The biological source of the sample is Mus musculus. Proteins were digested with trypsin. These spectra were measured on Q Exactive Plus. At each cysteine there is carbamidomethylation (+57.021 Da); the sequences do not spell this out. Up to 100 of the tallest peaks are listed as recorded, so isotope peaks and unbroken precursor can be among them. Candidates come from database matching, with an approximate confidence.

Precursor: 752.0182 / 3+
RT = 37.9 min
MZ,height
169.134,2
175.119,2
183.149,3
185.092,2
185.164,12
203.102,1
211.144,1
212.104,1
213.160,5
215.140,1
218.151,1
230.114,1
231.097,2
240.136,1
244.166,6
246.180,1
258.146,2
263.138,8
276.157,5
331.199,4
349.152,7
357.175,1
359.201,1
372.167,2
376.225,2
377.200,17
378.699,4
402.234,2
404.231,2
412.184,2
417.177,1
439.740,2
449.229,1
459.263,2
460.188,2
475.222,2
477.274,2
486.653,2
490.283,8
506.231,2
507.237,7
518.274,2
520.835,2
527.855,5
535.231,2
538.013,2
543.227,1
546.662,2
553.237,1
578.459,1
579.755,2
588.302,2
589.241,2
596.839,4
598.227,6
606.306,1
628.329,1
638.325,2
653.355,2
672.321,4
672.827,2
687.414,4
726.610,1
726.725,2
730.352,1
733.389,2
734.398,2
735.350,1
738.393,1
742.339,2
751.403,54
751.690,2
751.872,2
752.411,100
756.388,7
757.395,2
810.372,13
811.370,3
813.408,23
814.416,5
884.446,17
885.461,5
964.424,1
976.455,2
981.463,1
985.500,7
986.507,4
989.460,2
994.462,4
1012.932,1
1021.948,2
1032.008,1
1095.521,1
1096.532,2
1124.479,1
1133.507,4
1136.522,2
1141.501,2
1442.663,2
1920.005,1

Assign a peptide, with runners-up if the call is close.
VLSSNHGDPSM(ox)QTAGPEQASPK, near certain

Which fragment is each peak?
185.16	a2
212.10	int(TAG-H2O)
213.16	b2
230.11	int(TAG)
244.17	y2
331.20	y3
378.70	y7++
402.23	y4
412.18	int(GPEQ)
460.19	int(PSM(ox)Q)
638.33	b6
756.39	y7
757.40	y7 isotope
810.37	b8
811.37	b8 isotope
813.41	y8
814.42	y8 isotope
884.45	y9
976.46	b10-H2O
985.50	y10
986.51	y10 isotope
994.46	b10
1012.93	y20-NH3++
1096.53	y11-NH3
1124.48	b11-NH3
1141.50	b11

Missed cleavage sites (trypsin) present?
The peptide contains none.